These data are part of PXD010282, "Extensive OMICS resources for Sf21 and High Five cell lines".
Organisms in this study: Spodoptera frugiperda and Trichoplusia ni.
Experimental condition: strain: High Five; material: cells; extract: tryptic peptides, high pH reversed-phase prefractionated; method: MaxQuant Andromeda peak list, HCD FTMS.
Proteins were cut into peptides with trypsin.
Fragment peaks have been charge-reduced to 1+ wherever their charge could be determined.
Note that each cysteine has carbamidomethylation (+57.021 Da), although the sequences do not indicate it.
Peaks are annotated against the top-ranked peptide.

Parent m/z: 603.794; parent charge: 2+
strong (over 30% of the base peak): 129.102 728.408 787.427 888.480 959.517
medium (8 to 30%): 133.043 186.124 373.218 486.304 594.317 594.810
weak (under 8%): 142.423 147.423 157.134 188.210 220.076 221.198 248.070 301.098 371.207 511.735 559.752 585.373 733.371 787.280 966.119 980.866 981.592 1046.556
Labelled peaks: 373.218 (y3 +TPR), 486.304 (y4 +I), 585.373 (y5 +V), 787.427 (y7 +SD), 888.480 (y8 +T), 959.517 (y9 +A), 1046.556 (y10 +S), 248.070 (b2 +CS), 301.098 (b3-18), 133.043 (a1), 220.076 (a2)
Best candidate: CSATSDVITPR
Estimated confidence: 99%
Monoisotopic mass: 1205.5710 Da
Share of listed intensity explained: 42%
Bonds covered: 7 of 10
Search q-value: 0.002
Species: Trichoplusia ni
Order not fixed by the main ion series: S5-D6, T9-R11